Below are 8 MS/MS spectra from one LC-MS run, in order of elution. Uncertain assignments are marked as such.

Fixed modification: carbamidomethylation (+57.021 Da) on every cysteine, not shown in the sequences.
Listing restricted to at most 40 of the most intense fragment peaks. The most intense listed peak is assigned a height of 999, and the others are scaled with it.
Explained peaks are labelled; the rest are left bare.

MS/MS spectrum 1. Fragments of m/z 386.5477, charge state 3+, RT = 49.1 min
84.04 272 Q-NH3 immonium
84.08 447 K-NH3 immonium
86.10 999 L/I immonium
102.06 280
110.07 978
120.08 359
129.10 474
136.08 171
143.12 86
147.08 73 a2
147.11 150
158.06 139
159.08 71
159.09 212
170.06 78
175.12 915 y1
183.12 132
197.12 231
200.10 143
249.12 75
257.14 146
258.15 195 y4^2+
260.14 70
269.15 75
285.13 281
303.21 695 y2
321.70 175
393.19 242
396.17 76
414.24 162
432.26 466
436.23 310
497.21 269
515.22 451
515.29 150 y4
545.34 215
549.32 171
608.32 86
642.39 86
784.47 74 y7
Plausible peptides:
1. SSAQVGIPDKR: 0.60
Neutral mass: 1156.621 Da

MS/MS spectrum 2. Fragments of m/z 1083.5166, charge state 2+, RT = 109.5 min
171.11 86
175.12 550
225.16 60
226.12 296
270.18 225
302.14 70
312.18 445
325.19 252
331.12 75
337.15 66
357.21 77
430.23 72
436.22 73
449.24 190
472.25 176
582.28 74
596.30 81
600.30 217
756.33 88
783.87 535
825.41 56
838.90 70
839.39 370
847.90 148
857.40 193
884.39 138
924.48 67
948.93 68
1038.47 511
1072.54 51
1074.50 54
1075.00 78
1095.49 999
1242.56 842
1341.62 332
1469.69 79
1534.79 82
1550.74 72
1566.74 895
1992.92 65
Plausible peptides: no peptide assigned
Neutral mass: 2165.019 Da

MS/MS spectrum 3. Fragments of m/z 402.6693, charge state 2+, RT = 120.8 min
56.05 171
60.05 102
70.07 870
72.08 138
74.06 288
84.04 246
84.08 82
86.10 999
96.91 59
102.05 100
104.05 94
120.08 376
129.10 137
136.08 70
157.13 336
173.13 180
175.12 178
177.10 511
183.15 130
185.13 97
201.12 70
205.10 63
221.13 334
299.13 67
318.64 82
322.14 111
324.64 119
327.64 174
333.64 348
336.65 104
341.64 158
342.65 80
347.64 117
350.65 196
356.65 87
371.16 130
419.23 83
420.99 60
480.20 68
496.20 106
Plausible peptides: no peptide assigned
Neutral mass: 803.324 Da

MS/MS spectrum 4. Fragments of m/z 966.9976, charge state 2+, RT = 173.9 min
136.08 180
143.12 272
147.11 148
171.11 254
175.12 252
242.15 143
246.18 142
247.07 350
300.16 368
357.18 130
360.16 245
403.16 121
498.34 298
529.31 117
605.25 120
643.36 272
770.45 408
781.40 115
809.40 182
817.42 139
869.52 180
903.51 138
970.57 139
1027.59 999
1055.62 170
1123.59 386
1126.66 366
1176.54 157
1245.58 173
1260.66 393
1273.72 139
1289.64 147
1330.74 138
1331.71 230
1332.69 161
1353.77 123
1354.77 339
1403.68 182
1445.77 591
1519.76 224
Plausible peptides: not identified
Neutral mass: 1931.981 Da

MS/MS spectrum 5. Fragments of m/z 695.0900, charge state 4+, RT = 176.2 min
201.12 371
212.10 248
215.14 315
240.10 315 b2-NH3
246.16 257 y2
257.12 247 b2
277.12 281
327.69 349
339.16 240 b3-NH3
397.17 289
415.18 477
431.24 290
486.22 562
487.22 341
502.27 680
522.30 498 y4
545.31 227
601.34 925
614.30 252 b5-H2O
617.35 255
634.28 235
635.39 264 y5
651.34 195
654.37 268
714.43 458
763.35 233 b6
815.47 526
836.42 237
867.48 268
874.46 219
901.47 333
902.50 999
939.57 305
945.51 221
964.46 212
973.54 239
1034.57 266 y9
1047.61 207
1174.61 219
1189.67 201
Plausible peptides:
1. QQVFEMPTGGAAIM[Oxidation]HEGDNLLYLAR: 0.80
2. QQVFEM[Oxidation]PTGGAAIMHEGDNLLYLAR: 0.10
Positional isomers that this scan does not fully resolve.
Neutral mass: 2776.331 Da

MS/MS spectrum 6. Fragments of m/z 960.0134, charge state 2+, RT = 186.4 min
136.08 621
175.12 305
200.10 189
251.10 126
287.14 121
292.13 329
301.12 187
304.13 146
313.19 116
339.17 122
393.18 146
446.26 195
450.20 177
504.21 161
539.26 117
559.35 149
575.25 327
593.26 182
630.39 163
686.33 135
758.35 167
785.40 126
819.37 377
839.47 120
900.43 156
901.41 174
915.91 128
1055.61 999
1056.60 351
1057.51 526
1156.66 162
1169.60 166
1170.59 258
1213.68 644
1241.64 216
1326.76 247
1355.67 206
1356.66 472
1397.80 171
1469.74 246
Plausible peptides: no peptide assigned
Neutral mass: 1918.012 Da

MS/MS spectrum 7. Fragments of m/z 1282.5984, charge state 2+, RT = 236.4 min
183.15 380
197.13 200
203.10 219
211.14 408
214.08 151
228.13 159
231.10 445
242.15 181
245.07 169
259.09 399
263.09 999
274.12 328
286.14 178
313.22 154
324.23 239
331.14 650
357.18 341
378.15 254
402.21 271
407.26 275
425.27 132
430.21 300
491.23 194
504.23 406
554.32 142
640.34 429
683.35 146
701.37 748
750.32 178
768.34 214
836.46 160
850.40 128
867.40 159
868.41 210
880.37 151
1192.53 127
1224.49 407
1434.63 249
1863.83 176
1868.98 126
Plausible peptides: no confident match
Neutral mass: 2563.182 Da

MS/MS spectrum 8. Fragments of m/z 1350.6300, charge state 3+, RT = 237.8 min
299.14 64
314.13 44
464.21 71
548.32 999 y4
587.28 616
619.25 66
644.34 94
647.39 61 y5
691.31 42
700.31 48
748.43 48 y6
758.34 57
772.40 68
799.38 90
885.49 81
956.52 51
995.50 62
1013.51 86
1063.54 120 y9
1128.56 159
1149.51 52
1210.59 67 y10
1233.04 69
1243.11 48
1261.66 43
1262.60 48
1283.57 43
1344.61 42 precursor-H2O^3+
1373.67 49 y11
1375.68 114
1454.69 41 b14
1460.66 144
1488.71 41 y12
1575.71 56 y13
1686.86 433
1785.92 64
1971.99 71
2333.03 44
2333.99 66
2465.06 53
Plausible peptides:
1. YFSIMSEGGQGALIDALVDSQEYSDYFGEETVPYLR: 0.90
Theoretical neutral mass: 4048.8564 Da | Neutral mass: 4048.868 Da

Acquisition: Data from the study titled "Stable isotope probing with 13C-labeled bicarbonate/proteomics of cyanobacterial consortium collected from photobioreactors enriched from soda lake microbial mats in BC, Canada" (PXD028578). Biological source: Phormidium sp. OSCR. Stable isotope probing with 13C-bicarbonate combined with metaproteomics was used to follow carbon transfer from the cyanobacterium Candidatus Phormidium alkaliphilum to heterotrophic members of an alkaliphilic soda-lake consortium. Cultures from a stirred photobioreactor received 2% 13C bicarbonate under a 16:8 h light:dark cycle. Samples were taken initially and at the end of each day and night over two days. Conditions of this sample: material: cell pellet; treatment: 13C-bicarbonate (2% 13C); setting: stirred photobioreactor, 16:8 h light:dark. For digestion, trypsin was used. Acquisition details: instrument Q Exactive, fragmentation HCD.